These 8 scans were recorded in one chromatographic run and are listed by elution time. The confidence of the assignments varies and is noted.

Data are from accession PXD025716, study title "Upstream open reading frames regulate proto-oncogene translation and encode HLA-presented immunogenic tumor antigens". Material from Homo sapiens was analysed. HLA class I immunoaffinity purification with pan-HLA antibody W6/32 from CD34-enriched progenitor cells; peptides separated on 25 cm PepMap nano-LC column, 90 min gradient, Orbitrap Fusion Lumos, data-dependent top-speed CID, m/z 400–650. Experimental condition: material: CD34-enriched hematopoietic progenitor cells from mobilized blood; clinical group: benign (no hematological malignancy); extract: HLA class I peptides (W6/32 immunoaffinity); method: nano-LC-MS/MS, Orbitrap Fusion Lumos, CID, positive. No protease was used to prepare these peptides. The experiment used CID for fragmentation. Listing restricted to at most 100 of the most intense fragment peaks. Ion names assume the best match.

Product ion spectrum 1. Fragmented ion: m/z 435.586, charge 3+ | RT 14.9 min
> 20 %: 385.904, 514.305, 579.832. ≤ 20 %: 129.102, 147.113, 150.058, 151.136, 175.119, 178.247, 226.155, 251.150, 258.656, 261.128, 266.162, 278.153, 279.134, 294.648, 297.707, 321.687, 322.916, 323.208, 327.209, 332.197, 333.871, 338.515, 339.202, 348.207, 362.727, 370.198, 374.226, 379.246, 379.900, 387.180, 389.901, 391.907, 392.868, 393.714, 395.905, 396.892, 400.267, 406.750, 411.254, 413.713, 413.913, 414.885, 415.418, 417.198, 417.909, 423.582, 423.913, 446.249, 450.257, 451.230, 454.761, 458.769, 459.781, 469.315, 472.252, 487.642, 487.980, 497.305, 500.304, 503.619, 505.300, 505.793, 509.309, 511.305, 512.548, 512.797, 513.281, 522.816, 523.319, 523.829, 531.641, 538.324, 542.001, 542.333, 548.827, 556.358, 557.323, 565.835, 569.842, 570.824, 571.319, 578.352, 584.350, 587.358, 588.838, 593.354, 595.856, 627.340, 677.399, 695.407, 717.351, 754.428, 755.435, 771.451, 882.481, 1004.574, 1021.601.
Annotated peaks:
150.058  y1 +M
278.153  y2 +K
332.197  y6²⁺
321.687  b5²⁺
393.714  b7²⁺ +SG
450.257  b8²⁺ +I
514.305  b9²⁺ +K
578.352  b10²⁺ +K
261.128  y2-NH3
882.481  b8-NH3
505.300  b9-H2O²⁺
505.793  b9-NH3²⁺
569.842  b10-NH3²⁺
417.198  internal ISES
Best match: RRISESGIKKM (prob. 0.85)
Molecular formula: C54H101N19O16S
Bond coverage: 5 of 10
Protein match: Exocyst complex component 4 (EXOC4, Q96A65)
Species: Homo sapiens
Observed mass: 1303.736 Da

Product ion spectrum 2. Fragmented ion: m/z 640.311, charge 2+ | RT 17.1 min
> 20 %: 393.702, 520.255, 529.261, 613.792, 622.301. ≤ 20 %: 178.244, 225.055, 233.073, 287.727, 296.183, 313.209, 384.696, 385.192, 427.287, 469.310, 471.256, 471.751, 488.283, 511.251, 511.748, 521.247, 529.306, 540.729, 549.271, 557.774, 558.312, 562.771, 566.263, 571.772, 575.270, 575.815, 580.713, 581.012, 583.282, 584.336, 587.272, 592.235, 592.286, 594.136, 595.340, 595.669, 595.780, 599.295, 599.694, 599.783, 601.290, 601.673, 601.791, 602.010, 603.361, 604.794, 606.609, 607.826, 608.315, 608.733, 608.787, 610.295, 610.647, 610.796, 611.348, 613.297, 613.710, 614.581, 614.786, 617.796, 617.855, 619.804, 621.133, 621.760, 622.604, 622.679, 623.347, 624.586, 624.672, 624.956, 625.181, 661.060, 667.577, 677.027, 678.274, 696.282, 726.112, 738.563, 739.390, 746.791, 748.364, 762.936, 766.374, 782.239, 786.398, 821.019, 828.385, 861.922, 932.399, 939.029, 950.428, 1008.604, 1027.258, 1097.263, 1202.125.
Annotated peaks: no assignments
Best match: no confident match
Observed mass: 1278.607 Da

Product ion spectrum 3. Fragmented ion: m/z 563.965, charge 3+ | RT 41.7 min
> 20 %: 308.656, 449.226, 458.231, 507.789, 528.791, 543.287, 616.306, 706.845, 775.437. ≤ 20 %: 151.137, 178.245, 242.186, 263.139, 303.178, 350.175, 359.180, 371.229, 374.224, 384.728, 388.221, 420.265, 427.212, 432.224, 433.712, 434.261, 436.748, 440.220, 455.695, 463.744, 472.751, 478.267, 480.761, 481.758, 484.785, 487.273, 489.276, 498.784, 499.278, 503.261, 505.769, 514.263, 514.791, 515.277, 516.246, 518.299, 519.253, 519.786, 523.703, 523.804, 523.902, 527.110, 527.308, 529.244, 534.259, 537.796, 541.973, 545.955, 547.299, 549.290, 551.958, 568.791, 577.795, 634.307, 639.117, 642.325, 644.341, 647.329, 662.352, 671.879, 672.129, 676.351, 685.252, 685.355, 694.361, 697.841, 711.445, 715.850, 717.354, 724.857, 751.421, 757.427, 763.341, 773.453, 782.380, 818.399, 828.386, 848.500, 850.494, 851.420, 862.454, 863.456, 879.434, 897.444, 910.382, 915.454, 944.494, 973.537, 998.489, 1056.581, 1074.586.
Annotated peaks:
303.178  y2 +QR
432.224  y3 +E
519.253  y4 +S
616.306  y5 +P
308.656  y5²⁺
717.354  y6 +T
359.180  y6²⁺
818.399  y7 +T
915.454  y8 +P
458.231  y8²⁺
724.857  y13²⁺
242.186  b2 +IK
371.229  b3 +E
518.299  b4 +F
662.352  b6 +GS
775.437  b7 +L
388.221  b7²⁺
436.748  b8²⁺ +P
973.537  b9 +T
487.273  b9²⁺
1074.586  b10 +T
537.796  b10²⁺
694.361  b13²⁺ +PSE
350.175  y6-H2O²⁺
897.444  y8-H2O
449.226  y8-H2O²⁺
505.769  y9-H2O²⁺
577.795  y11-H2O²⁺
715.850  y13-H2O²⁺
644.341  b6-H2O
757.427  b7-H2O
478.267  b9-H2O²⁺
1056.581  b10-H2O
528.791  b10-H2O²⁺
685.355  b13-H2O²⁺
Best match: IKEFGSLPTTPSEQR (prob. 0.99)
Molecular formula: C74H120N20O25
Bond coverage: 11 of 14
Protein match: Syntaxin-7 (STX7, O15400)
Species: Homo sapiens
Observed mass: 1688.873 Da
Further peaks fit a co-eluting peptide: KELNILHEM, 2+, precursor 563.80. Ions: y4 529.244, y5 642.325, b6 711.445, b7 848.500

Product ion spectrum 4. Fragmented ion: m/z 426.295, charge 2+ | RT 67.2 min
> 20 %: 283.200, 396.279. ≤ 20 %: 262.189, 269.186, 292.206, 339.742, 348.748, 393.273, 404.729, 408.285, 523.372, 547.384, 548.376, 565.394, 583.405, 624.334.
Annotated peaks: no assignments
Best match: none found
Observed mass: 850.575 Da

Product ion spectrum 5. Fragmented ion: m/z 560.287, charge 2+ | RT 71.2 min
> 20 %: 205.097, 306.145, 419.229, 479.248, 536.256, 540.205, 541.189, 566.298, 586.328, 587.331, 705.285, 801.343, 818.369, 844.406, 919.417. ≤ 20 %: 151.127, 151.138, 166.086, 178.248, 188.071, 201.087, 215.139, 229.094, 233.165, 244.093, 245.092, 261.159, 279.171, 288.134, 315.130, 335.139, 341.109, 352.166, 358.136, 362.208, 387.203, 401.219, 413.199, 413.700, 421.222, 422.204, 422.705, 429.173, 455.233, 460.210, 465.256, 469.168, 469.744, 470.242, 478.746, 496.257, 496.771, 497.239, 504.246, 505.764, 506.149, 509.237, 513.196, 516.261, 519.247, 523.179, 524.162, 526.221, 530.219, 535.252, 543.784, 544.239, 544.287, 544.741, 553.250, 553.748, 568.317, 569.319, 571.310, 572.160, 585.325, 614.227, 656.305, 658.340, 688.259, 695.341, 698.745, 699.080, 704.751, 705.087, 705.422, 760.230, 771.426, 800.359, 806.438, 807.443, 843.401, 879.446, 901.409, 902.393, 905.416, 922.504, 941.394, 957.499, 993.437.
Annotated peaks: no assignments
Best match: no peptide assigned
Observed mass: 1118.559 Da

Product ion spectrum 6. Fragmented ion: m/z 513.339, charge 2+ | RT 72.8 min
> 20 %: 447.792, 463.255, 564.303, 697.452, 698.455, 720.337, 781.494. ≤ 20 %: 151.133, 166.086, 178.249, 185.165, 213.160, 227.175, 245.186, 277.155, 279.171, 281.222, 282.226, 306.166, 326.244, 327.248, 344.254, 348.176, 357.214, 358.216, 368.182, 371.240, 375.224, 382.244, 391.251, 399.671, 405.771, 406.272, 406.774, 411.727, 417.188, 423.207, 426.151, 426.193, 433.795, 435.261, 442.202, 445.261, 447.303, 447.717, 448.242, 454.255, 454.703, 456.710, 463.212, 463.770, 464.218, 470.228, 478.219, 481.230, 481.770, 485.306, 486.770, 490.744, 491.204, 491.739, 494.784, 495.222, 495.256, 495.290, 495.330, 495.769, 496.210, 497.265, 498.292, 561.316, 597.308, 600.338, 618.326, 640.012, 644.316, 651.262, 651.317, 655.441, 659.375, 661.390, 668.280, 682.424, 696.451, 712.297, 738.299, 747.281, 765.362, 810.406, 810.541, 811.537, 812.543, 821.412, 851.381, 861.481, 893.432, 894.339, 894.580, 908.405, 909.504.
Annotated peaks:
245.186  y2 +LL
344.254  y3 +V
655.441  y6 +PLT
371.240  b3 +RLT
682.424  b6 +PLT
781.494  b7 +V
391.251  b7²⁺
894.580  b8 +L
447.792  b8²⁺
227.175  y2-H2O
326.244  y3-H2O
382.244  b7-H2O²⁺
Best match: RLTPLTVLL (prob. 0.55)
Observed mass: 1024.663 Da

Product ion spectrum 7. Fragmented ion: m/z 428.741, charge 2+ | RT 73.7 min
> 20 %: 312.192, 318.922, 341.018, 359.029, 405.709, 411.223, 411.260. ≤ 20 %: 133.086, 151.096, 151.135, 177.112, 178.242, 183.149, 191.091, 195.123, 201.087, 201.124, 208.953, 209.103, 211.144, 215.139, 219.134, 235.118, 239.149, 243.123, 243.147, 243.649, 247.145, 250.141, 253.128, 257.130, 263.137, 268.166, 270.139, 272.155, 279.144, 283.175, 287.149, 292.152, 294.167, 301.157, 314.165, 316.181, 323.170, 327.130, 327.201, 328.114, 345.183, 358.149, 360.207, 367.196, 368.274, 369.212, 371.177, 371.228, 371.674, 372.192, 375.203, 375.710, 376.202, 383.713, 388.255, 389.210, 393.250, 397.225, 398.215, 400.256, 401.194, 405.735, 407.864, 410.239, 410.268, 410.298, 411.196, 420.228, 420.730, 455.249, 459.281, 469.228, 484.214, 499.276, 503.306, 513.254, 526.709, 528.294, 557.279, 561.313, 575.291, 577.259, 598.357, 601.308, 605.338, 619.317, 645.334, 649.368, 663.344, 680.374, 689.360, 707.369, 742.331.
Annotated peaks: no assignments
Best match: unidentified
Observed mass: 855.467 Da

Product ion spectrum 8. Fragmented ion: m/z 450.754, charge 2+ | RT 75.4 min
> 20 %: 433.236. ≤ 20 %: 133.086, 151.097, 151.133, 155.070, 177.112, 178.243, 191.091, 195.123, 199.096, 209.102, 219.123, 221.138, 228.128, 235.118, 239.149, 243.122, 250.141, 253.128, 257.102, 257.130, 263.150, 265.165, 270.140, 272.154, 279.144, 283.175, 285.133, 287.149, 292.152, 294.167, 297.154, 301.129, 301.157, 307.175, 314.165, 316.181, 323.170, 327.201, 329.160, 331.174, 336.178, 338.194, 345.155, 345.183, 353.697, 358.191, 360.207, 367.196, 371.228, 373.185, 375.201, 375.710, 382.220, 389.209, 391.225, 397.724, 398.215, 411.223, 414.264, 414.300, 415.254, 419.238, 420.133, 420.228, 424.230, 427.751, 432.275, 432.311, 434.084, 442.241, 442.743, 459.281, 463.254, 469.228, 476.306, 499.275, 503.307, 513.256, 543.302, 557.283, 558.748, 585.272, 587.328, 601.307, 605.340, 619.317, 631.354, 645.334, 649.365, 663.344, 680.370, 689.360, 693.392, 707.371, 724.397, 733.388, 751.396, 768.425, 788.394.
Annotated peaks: no assignments
Best match: unidentified
Observed mass: 899.493 Da